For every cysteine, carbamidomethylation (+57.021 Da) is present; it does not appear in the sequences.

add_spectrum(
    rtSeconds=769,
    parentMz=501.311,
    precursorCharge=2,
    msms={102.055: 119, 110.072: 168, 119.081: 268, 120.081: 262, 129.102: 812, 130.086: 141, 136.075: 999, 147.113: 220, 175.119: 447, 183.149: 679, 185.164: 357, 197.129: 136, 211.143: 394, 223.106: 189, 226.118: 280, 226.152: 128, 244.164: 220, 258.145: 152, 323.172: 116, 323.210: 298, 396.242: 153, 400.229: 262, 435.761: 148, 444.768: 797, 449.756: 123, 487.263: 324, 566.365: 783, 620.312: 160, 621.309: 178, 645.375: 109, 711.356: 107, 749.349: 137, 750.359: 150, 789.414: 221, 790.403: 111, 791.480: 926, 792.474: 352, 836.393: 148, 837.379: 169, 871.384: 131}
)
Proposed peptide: LPPQPPKPK
Assignment confidence: 0.98
PTMs: none
Molecular formula: C48H80N12O11
Explained intensity: 45%
Order not fixed by the main ion series: P3-Q4, P5-K7
Assignments: 129.102: y1-H2O; 130.086: y1-NH3; 147.113: y1; 183.149: a2; 211.143: b2; 244.164: y2; 323.172: int. PPQ; 396.242: y7^2+; 444.768: y8^2+; 566.365: y5; 645.375: int. PPQPPK; 791.480: y7

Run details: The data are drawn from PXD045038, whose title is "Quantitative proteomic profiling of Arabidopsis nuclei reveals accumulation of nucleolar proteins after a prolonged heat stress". The biological source of the sample is Arabidopsis thaliana. The sample: strain: Col-0; material: seedling nuclei; time: 15-day-old seedlings; medium: MS medium with 1% sucrose; extract: nuclear protein extract. enzyme=trypsin. Instrument used: Q Exactive Plus.